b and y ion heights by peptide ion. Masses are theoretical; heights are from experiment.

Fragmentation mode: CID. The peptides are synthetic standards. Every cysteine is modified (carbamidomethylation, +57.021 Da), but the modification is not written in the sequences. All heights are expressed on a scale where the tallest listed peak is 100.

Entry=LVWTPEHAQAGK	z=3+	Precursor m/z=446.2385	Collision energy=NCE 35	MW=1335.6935
213.160   100 b2; 469.738   57 y9^2; 419.214   56 y8^2;
837.421   19 y8; 612.312   17 y11^2; 399.239   9 b3;
500.287   6 b4; 474.267   2 y5; 611.326   2 y6;
432.224   1 b7^2; 595.801   1 b11^2; 147.113   1 y1;
275.171   1 y3; 403.230   1 y4; 306.167   1 y6^2;
597.340   1 b5; 740.369   1 y7; 567.291   1 b10^2;
726.382   1 b6; 204.134   1 y2; 938.469   1 y9;
202.119   1 y4^2

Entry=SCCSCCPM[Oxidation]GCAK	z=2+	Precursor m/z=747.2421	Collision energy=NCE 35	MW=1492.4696
679.290   100 y6; 623.711   72 y10^2; 1246.414   58 y10;
435.202   49 y4; 839.321   48 y7; 1276.334   40 b10;
655.163   39 b5; 999.352   36 y8; 815.194   25 b6;
500.179   24 y8^2; 378.181   16 y3; 408.101   12 b3;
1347.371   11 b11; 340.149   10 y6^2; 582.237   9 y5

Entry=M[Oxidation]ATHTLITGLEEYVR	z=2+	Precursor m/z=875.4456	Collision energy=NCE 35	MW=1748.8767
966.489   100 y8; 1079.573   75 y9; 865.441   55 y7;
1192.657   51 y10; 1293.705   40 y11; 784.402   29 b7;
766.409   26 y13^2; 715.886   24 y12^2; 671.318   22 b6;
566.293   17 y4; 695.336   14 y5; 1430.764   11 y12;
558.234   10 b5; 437.251   10 y3; 808.420   8 y6;
1055.555   8 b10; 1184.598   7 b11; 540.290   7 y9^2;
457.186   6 b4; 1575.772   5 b14; 1313.641   5 b12;
647.356   4 y11^2; 885.450   4 b8; 801.928   4 y14^2;
1476.704   4 b13; 657.324   3 b12^2; 1531.812   3 y13;
942.471   3 b9; 320.127   3 b3; 788.390   2 b14^2;
274.187   1 y2; 443.229   1 b8^2; 528.281   1 b10^2;
471.739   1 b9^2; 433.224   1 y7^2

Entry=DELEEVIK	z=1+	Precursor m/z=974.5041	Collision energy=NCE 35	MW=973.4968
715.314   100 b6; 616.246   69 b5; 859.477   55 y7;
730.435   43 y6; 358.161   31 b3; 488.308   28 y4;
828.399   22 b7; 487.203   20 b4; 617.350   14 y5;
359.265   14 y3

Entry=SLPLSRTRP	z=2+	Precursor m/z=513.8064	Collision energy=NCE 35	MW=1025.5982
413.748   100 y7^2; 456.275   79 b8^2; 470.290   22 y8^2;
373.219   13 y3; 365.222   13 y6^2; 826.489   11 y7;
654.393   8 b6; 272.172   6 y2; 201.123   4 b2;
529.320   3 y4; 378.224   3 b7^2; 729.437   3 y6;
616.353   3 y5; 911.542   3 b8; 755.441   3 b7;
298.176   3 b3; 411.260   3 b4; 308.680   2 y5^2

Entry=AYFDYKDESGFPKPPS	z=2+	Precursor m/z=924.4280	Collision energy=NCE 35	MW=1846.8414
1548.701   100 b13; 1323.553   99 b11; 300.155   95 y3;
1060.495   44 y10; 525.303   42 y5; 676.330   37 y12^2;
1188.589   30 y11; 823.380   28 b14^2; 807.378   23 y14^2;
816.425   23 y8; 1032.431   22 b8; 1351.653   21 y12;
903.388   19 b7; 945.468   17 y9; 733.844   15 y13^2;
660.266   15 b5; 729.393   15 y7; 1119.463   14 b9;
1176.484   12 b10; 672.372   10 y6; 497.203   10 b4;
1466.680   9 y13; 428.250   7 y4; 871.907   6 b15^2;
1420.606   6 b12; 888.909   6 y15^2; 788.361   6 b6;
1613.748   3 y14; 594.798   2 y11^2; 382.176   2 b3;
662.280   1 b11^2; 774.854   1 b13^2; 560.235   1 b9^2;
1645.753   1 b14; 710.806   1 b12^2; 473.237   1 y9^2

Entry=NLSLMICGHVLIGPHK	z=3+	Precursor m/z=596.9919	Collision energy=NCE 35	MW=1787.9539
781.421   100 y14^2; 737.905   21 y13^2; 681.363   16 y12^2;
615.842   8 y11^2; 559.291   7 b5; 559.300   7 y10^2;
228.134   6 b2; 551.330   2 y5; 563.281   2 b10^2;
676.365   2 b12^2; 837.963   1 y15^2; 672.375   1 b6;
315.166   1 b3; 438.246   1 y4; 428.250   1 b4;
664.414   1 y6; 763.482   1 y7; 619.823   1 b11^2;
513.747   1 b9^2; 753.402   1 b14^2; 479.285   1 y9^2;
821.931   1 b15^2; 1125.554   1 b10; 284.172   1 y2;
900.541   1 y8; 381.224   1 y3; 832.406   1 b7;
276.169   1 y5^2; 382.245   1 y7^2; 1230.678   1 y11;
1117.594   1 y10; 957.563   1 y9; 1238.638   1 b11

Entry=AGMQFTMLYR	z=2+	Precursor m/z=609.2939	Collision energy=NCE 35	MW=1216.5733
830.423   100 y6; 683.354   82 y5; 545.265   55 y8^2;
338.182   46 y2; 582.307   46 y4; 451.266   36 y3;
535.233   34 b5; 958.482   30 y7; 880.406   29 b8;
479.744   28 y7^2; 1043.469   24 b9; 388.165   21 b4;
260.106   19 b3; 636.281   15 b6; 767.321   14 b7;
175.119   4 y1; 573.775   3 y9^2; 1089.522   2 y8;
1146.543   1 y9; 342.181   1 y5^2